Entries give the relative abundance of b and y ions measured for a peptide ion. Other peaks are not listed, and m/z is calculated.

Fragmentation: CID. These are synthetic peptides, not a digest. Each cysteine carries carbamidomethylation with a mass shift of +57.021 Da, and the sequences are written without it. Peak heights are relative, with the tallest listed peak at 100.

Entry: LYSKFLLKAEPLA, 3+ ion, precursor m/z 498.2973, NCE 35
277.155 2 b_2
300.192 2 y_3
597.350 6 b_10²⁺
608.869 8 y_11²⁺
645.876 32 b_11²⁺
690.400 3 y_12²⁺
702.419 100 b_12²⁺
752.434 1 b_6
865.518 3 b_7

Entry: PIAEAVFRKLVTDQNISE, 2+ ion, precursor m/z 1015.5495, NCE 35
348.177 2 y_3
411.224 7 b_4
462.219 2 y_4
482.261 10 b_5
506.801 2 b_9²⁺
563.343 2 b_10²⁺
573.804 1 y_10²⁺
581.329 12 b_6
590.278 11 y_5
612.877 2 b_11²⁺
651.854 1 y_11²⁺
663.401 3 b_12²⁺
705.305 3 y_6
720.914 15 b_13²⁺
725.388 3 y_12²⁺
728.398 9 b_7
774.923 5 y_13²⁺
784.943 14 b_14²⁺
806.353 14 y_7
810.441 10 y_14²⁺
841.965 33 b_15²⁺
874.963 8 y_15²⁺
884.499 55 b_8
898.507 49 b_16²⁺
905.421 11 y_8
910.481 12 y_16²⁺
942.023 44 b_17²⁺
967.023 11 y_17²⁺
1125.678 60 b_10
1146.600 9 y_10
1224.746 100 b_11
1302.701 14 y_11
1325.794 20 b_12
1440.821 83 b_13
1449.770 13 y_12
1548.838 5 y_13
1568.880 6 b_14
1619.875 6 y_14
1819.955 2 y_16

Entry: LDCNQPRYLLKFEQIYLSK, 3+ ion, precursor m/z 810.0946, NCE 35
234.145 4 y_2
312.192 2 y_5²⁺
347.229 7 y_3
389.149 6 b_3
503.192 5 b_4
510.292 19 y_4
514.277 2 y_8²⁺
524.237 6 b_8²⁺
578.324 19 y_9²⁺
580.779 10 b_9²⁺
623.376 12 y_5
631.250 15 b_5
634.866 6 y_10²⁺
637.322 12 b_10²⁺
691.408 4 y_11²⁺
701.369 11 b_11²⁺
728.303 11 b_6
751.435 18 y_6
772.940 15 y_12²⁺
774.903 27 b_12²⁺
839.424 12 b_13²⁺
850.990 5 y_13²⁺
880.477 38 y_7
884.404 5 b_7
899.517 40 y_14²⁺
903.454 8 b_14²⁺
959.996 12 b_15²⁺
963.546 7 y_15²⁺
1020.568 14 y_16²⁺
1027.546 100 y_8
1041.527 17 b_16²⁺
1047.468 12 b_8
1098.070 20 b_17²⁺
1100.583 21 y_17²⁺
1141.586 14 b_18²⁺
1155.641 24 y_9
1158.096 11 y_18²⁺
1160.552 27 b_9
1268.725 8 y_10
1273.636 61 b_10
1401.731 6 b_11
1548.799 1 b_12

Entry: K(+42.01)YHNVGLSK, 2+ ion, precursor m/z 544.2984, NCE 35
234.145 23 y_2
252.163 4 y_5²⁺
309.184 2 y_6²⁺
334.176 27 b_2
342.677 5 b_5²⁺
347.229 6 y_3
371.188 6 b_6²⁺
377.714 31 y_7²⁺
404.250 27 y_4
427.730 9 b_7²⁺
459.246 26 y_8²⁺
471.235 37 b_3
503.319 22 y_5
585.278 15 b_4
617.362 38 y_6
684.346 25 b_5
741.368 15 b_6
754.421 100 y_7
854.452 43 b_7
917.484 15 y_8
941.484 28 b_8

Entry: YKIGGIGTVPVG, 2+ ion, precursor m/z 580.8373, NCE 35
272.160 51 y_3
292.166 10 b_2
371.229 6 y_4
405.250 4 b_3
445.261 2 b_9²⁺
462.271 4 b_4
472.277 2 y_5
493.787 9 b_10²⁺
499.306 3 y_11²⁺
519.293 4 b_5
529.298 38 y_6
543.321 21 b_11²⁺
632.377 24 b_6
642.382 3 y_7
689.398 3 b_7
699.404 4 y_8
756.425 5 y_9
790.446 7 b_8
869.509 19 y_10
889.514 100 b_9

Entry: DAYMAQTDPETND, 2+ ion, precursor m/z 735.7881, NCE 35
248.088 5 y_2
349.135 9 y_3
350.135 21 b_3
478.178 1 y_4
481.175 17 b_4
552.212 47 b_5
575.231 100 y_5
680.271 50 b_6
690.258 40 y_6
781.319 44 b_7
791.305 49 y_7
896.345 92 b_8
919.364 52 y_8
990.401 34 y_9
993.398 2 b_9
1121.442 10 y_10
1122.441 23 b_10
1223.489 15 b_11

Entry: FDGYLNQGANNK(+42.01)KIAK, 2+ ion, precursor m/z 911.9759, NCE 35
320.124 4 b_3
331.234 8 y_3
459.329 7 y_4
464.782 2 y_8²⁺
483.187 6 b_4
493.293 2 y_9²⁺
557.322 3 y_10²⁺
596.271 6 b_5
614.344 14 y_11²⁺
629.434 7 y_5
670.886 27 y_12²⁺
682.815 1 b_12²⁺
710.314 6 b_6
743.477 11 y_6
746.863 2 b_13²⁺
752.418 11 y_13²⁺
780.928 100 y_14²⁺
803.405 11 b_14²⁺
838.373 20 b_7
857.520 23 y_7
895.394 16 b_8
928.557 11 y_8
966.432 3 b_9
985.579 60 y_9
1080.474 5 b_10
1113.637 15 y_10
1194.517 6 b_11
1227.680 44 y_11
1340.765 10 y_12
1364.623 6 b_12
1492.718 5 b_13
1605.802 11 b_14
1676.839 5 b_15